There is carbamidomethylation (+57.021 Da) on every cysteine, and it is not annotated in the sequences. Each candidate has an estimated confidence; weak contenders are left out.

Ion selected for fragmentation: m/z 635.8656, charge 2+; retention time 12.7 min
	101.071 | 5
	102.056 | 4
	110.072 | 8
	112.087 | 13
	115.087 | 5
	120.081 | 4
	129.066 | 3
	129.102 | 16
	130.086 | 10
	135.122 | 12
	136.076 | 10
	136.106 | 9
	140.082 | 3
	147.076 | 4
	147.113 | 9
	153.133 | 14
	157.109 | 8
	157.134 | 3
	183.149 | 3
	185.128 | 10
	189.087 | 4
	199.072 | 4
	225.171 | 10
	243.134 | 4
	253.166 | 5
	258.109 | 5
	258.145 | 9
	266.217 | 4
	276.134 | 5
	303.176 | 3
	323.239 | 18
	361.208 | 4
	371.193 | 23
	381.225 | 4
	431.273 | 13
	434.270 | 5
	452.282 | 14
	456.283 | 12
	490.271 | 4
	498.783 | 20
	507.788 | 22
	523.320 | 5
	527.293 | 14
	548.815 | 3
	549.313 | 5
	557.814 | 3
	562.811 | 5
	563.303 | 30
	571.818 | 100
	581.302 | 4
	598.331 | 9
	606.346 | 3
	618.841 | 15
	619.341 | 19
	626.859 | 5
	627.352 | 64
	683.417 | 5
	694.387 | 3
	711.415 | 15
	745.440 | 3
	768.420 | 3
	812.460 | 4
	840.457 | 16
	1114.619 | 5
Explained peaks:
147.113 y1
431.273 y3
1114.619 y9
557.814 y9(2+)
527.293 b4
598.331 b5
711.415 b6
840.457 b7
498.783 b8(2+)
562.811 b9(2+)
129.102 y1-H2O
130.086 y1-NH3
258.145 y2-NH3
253.166 b2-NH3
381.225 b3-NH3
581.302 b5-NH3
694.387 b6-NH3
490.271 b8-NH3(2+)
683.417 a6
812.460 a7
626.859 precursor-H2O(2+)
627.352 precursor-NH3(2+)
371.193 int LQE
101.071 imm. Q
102.056 imm. E
112.087 imm. R-NH3
Best hit: RLQEALERQK, near certain
Formula: C53H95N19O17
Monoisotopic mass: 1269.7153 Da
Share of listed intensity explained: 42%
Backbone bonds with an ion: 7 of 9
From protein: Caldesmon 1 (Cald1, E9QA15)
Position in protein: 110-119
Taxon: Mus musculus
Observed mass: 1269.717 Da

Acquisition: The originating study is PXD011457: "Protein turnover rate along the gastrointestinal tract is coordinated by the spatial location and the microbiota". organism=Mus musculus. Recorded for this sample: treatment: germ-free. Proteolytic enzyme: trypsin. Fragmentation was done with HCD.